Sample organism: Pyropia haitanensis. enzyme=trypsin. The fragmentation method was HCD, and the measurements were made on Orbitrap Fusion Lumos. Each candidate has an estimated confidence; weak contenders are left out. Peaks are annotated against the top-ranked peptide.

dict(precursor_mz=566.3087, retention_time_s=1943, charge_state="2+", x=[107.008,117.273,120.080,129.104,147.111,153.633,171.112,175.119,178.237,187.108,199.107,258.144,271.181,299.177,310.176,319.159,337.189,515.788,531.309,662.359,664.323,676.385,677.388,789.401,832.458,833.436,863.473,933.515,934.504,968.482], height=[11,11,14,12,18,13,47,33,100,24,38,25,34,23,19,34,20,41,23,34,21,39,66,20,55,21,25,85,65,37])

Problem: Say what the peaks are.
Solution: 147.111 -> y1; 319.159 -> y3; 531.309 -> y5; 662.359 -> y6; 832.458 -> y8; 933.515 -> y9; 515.788 -> y10²⁺; 199.107 -> b2; 129.104 -> y1-H2O; 171.112 -> a2

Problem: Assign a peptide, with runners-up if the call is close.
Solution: TPTGIMLVGDK (confidence 99%)

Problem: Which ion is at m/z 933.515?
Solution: m/z 933.515 is assigned as y9, that is, the last 9 residues (TGIMLVGDK), charge 1+.

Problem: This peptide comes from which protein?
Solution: Uncharacterized protein (I4F81_004513, A0ACC3BWT6, Pyropia yezoensis), residues 287 to 297.

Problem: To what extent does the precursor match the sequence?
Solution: The expected m/z is 566.3075, making the error +2.0 ppm.